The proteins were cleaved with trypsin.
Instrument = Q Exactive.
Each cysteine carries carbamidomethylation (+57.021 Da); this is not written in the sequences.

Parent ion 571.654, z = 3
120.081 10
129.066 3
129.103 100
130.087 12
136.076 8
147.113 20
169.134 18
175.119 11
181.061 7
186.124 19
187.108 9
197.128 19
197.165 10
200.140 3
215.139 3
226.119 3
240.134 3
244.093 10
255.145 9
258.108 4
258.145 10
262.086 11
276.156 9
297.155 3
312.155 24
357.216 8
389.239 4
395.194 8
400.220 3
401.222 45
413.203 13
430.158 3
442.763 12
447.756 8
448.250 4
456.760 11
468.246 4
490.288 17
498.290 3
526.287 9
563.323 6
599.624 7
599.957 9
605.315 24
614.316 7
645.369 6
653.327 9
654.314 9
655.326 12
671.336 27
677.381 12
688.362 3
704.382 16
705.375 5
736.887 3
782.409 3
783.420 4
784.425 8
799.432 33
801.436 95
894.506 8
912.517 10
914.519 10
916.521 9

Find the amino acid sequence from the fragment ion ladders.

A neutral mass of 1711.940 Da follows from the precursor at m/z 571.654 with charge 3+.

Beginning at water plus a proton (19.018), read the y ions from the C-terminus:
y1 147.113: +128.095 = K
y2 276.156: +129.043 = E
y3 389.239: +113.083 = L/I
y4 490.288: +101.049 = T
y5 605.315: +115.027 = D
y6 704.382: +99.067 = V
y7 801.436: +97.054 = P
y8 914.519: +113.083 = L/I
From the final y ion to the full peptide (MH+): 798.43 = residues not identified by this step

Take a proton (1.007) as the start and read the b series from the N-terminus:
b 357.216: +356.209 = residues not identified by this step
b 614.316: +257.100 = tentatively A + W, or C(+57.02) + P, or E + Q, order unknown
b 671.336: +57.020 = G
b 799.432: +128.096 = K
b 912.517: +113.085 = L/I

Partial sequence: <356.209><257.100>GKLPVDTLEK. L is written for L/I.

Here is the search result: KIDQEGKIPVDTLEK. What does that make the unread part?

The gap of 356.209 is KID, calculated 356.206.
The gap of 257.100 is QE, calculated 257.101.
Whole peptide: calculated 1711.936 Da, measured 1711.940.

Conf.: 99%
Peaks accounted for:
129.103 → y(1)-H2O
801.436 → y(7)
401.222 → y(7)^2
799.432 → b(7)
671.336 → b(6)
605.315 → y(5)
312.155 → PVD internal
147.113 → y(1)
197.128 → PV internal
186.124 → GK internal
169.134 → PV-CO internal
490.288 → y(4)
704.382 → y(6)
413.203 → PVDT internal
655.326 → PVDTLE internal
130.087 → y(1)-NH3
456.760 → b(8)^2
244.093 → DQ internal
914.519 → y(8)
912.517 → b(8)
258.145 → y(2)-H2O
276.156 → y(2)
526.287 → PVDTL internal
653.327 → b(6)-H2O
654.314 → b(6)-NH3
894.506 → b(8)-H2O
357.216 → b(3)
447.756 → b(8)-H2O^2
614.316 → b(5)
389.239 → y(3)
468.246 → b(4)-NH3
783.420 → y(7)-H2O
258.108 → QE internal
448.250 → b(8)-NH3^2
215.139 → TL internal
782.409 → b(7)-NH3
400.220 → b(7)^2
430.158 → DQEG internal